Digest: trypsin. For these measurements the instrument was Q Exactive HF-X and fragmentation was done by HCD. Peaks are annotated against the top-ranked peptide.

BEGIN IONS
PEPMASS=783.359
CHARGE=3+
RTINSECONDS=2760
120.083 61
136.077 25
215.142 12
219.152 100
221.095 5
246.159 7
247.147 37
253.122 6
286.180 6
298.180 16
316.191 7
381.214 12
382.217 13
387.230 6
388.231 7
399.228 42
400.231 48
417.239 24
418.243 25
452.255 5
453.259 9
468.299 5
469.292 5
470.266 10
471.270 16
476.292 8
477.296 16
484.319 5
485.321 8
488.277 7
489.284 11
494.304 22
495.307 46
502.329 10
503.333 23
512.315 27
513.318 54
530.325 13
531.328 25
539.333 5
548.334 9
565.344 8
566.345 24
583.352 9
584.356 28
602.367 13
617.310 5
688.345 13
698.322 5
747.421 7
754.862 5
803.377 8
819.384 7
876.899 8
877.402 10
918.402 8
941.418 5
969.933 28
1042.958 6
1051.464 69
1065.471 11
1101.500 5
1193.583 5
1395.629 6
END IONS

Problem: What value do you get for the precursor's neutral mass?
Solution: Mass (neutral) 2347.055 Da, computed as (m/z − 1.00728) × 3.

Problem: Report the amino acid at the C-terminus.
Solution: Arginine (R).

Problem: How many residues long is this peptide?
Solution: It has 20 residues.

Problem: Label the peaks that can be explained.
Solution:
- 246.159: y2 +AR
- 617.310: y5 +QNE
- 688.345: y6 +A
- 803.377: y7 +D
- 918.402: y8 +D
- 1065.471: y9 +F
- 1395.629: y12 +SDK
- 698.322: y12++
- 754.862: y13++ +L
- 819.384: y14++ +E
- 876.899: y15++ +D
- 941.418: y16++ +E
- 969.933: y17++ +G
- 1051.464: y18++ +Y
- 247.147: b2 +FV
- 1042.958: b18-H2O++
- 219.152: a2
- 382.217: a3
- 120.083: imm(F)
- 136.077: imm(Y)
- 877.402: y15++ M+1

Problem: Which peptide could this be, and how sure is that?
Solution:
1. FVYGEDELSDKFDDAQNEAR 99%

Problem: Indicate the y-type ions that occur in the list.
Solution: y2, y5, y6, y7, y8, y9, y12, y13, y14, y15, y16, y17 and y18.

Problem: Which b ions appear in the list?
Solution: b2.